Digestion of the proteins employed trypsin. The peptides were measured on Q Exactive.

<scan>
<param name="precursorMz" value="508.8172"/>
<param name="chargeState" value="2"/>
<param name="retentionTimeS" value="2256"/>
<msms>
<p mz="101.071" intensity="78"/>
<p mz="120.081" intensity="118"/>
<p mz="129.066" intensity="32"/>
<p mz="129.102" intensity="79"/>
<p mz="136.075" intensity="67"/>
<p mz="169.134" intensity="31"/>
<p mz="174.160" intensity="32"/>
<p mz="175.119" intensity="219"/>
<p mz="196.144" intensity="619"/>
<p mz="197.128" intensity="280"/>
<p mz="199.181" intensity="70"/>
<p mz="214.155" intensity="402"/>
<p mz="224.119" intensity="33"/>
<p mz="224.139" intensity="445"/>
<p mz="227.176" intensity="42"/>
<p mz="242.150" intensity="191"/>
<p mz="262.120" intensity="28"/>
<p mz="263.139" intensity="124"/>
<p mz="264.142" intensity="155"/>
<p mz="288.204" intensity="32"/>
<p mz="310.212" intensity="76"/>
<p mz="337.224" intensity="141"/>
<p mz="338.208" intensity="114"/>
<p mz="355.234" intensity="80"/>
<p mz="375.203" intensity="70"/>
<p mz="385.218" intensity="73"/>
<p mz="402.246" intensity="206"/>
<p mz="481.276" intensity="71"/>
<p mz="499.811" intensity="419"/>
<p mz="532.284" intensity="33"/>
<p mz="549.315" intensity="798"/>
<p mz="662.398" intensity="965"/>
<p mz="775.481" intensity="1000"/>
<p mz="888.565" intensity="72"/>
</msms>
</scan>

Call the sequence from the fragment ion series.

Precursor at m/z 508.8172 and 2+, hence neutral mass 1015.620 Da.

y fragments, read from the C-terminus, starting with one water and one proton (19.018):
y1 175.119: +156.101 = R
y2 288.204: +113.085 = L/I
y3 402.246: +114.042 = N
y4 549.315: +147.069 = F
y5 662.398: +113.083 = L/I
y6 775.481: +113.083 = L/I
y7 888.565: +113.084 = L/I
Beyond the last y ion, up to the whole peptide (MH+): 128.06 = Q

b series (read from the N-terminus; start 1.007, a proton):
b2 242.150: +241.143 = a gap (could be L/I + Q, in either order)
b3 355.234: +113.084 = L/I

For the matched peptide, QLILFNLR, the calculated mass is 1015.618 Da. The mass differences alone cannot distinguish L from I.

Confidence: 0.99
Identified fragments: y(1) (175.119); y(2) (288.204); y(3) (402.246); y(4) (549.315); y(5) (662.398); y(6) (775.481); y(7) (888.565); b(2) (242.150); b(3) (355.234); y(3)-NH3 (385.218); y(4)-NH3 (532.284); b(2)-H2O (224.139); b(3)-H2O (337.224); b(3)-NH3 (338.208); a(1) (101.071); a(2) (214.155); p-H2O++ (499.811); LI-CO internal (199.181); LI internal (227.176); FN internal (262.120); LFN internal (375.203); imm F (120.081)